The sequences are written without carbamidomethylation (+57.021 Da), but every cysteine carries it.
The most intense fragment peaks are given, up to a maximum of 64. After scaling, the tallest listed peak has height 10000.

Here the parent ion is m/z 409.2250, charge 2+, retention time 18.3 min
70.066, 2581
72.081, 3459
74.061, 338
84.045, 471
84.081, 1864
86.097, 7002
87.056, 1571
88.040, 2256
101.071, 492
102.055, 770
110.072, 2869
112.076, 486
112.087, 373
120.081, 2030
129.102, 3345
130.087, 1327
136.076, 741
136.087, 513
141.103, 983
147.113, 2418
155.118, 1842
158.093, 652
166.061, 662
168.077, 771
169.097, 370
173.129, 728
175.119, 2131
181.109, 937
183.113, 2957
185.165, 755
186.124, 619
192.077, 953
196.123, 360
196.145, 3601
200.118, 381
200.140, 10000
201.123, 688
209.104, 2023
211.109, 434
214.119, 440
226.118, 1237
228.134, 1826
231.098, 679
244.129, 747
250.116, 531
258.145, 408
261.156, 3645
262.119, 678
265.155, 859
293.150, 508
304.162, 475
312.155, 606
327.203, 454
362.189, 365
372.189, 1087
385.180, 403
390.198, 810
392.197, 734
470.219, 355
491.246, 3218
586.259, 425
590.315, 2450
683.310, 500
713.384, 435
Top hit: NLVTENK 98%
Modifications: none
Chemical formula: C34H60N10O13
Calculated monoisotopic mass: 816.4341 Da
Matched intensity: 58%
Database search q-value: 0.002
Neutral mass: 816.435 Da
Stretches of unproven order: N1-L2
Annotation: imm V (72.08); imm T (74.06); imm E-H2O (84.05); imm K-NH3 (84.08); imm L/I (86.10); a(1)+ (87.06); imm E (102.06); y(1)-H2O+ (129.10); y(1)-NH3+ (130.09); y(1)+ (147.11); internal-VT-CO (173.13); internal-VT-H2O (183.11); a(2)+ (200.14); internal-VT (201.12); b(2)-NH3+ (211.11); b(2)+ (228.13); internal-TE (231.10); y(2)-NH3+ (244.13); y(2)+ (261.16); b(3)+ (327.20); y(3)-H2O+ (372.19); y(3)+ (390.20); y(4)+ (491.25); y(5)+ (590.32)

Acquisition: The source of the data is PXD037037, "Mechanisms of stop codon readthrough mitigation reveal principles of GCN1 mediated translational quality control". Species in the dataset: Caenorhabditis elegans and Homo sapiens. The proteins were cleaved with trypsin. Which instrument and fragmentation? Q Exactive HF and HCD.